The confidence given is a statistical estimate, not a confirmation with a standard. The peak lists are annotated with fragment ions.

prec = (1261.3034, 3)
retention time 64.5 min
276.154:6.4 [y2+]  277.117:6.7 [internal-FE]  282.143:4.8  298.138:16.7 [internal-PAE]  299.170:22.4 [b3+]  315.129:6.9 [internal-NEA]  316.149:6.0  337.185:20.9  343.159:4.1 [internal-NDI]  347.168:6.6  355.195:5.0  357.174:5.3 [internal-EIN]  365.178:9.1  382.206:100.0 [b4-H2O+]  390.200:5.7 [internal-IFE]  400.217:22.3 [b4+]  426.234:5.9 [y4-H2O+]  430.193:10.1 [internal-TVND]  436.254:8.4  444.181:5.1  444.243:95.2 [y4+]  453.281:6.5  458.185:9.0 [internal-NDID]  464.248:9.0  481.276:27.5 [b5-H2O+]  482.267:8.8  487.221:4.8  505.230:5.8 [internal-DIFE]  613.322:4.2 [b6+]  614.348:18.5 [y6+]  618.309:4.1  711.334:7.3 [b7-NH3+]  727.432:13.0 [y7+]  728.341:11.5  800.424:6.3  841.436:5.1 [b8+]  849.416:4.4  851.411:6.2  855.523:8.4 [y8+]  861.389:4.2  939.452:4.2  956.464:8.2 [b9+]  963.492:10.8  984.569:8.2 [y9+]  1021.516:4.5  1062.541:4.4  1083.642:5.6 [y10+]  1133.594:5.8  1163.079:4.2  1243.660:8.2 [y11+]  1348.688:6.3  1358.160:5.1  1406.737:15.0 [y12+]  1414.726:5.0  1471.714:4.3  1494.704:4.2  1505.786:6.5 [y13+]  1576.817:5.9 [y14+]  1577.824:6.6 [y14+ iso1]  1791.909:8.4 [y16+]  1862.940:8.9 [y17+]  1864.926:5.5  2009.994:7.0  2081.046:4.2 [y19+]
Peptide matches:
* [Carbamidomethyl]-AGLTVNDIDIFEINEAFASQAVYC[Carbamidomethyl]VEKLGIPAEK | 70%
Precursor neutral mass: 3780.888 Da

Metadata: Sample conditions: genotype: wild type. Proteolytic enzyme: trypsin. Fragment ions were generated by HCD.